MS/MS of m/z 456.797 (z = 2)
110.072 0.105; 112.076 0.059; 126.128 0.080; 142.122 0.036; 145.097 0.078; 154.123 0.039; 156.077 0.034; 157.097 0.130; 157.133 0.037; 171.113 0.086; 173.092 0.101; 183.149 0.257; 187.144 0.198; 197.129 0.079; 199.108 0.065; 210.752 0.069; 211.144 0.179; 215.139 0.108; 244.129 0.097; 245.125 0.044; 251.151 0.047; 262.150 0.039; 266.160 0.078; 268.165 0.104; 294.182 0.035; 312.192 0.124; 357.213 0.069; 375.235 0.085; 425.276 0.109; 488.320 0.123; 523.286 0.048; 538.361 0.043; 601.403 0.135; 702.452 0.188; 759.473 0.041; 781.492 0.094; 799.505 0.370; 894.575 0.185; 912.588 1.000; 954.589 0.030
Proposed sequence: IPTLIISR
Certainty: 60%
Also possible: IPLTIISR 15%
Peak labels (best match):
110.072 0.105 (unknown); 112.076 0.059 (unknown); 126.128 0.080 (unknown); 142.122 0.036 (unknown); 145.097 0.078 (unknown); 154.123 0.039 (unknown); 156.077 0.034 (unknown); 157.097 0.130 (unknown); 157.133 0.037 (unknown); 171.113 0.086 (unknown); 173.092 0.101 (unknown); 183.149 0.257 (a2); 187.144 0.198 (unknown); 197.129 0.079 (unknown); 199.108 0.065 (unknown); 210.752 0.069 (unknown); 211.144 0.179 (b2); 215.139 0.108 (unknown); 244.129 0.097 (unknown); 245.125 0.044 (y2-NH3); 251.151 0.047 (unknown); 262.150 0.039 (y2); 266.160 0.078 (unknown); 268.165 0.104 (unknown); 294.182 0.035 (b3-H2O); 312.192 0.124 (b3); 357.213 0.069 (unknown); 375.235 0.085 (y3); 425.276 0.109 (b4); 488.320 0.123 (y4); 523.286 0.048 (unknown); 538.361 0.043 (b5); 601.403 0.135 (y5); 702.452 0.188 (y6); 759.473 0.041 (unknown); 781.492 0.094 (y7-H2O); 799.505 0.370 (y7); 894.575 0.185 (unknown); 912.588 1.000 (precursor); 954.589 0.030 (unknown)

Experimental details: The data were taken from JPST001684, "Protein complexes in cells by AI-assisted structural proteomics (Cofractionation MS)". The sample was taken from Bacillus subtilis subsp. subtilis str. 168. Sample details: strain: 168. Protease used: trypsin. Instrument of acquisition: Q Exactive.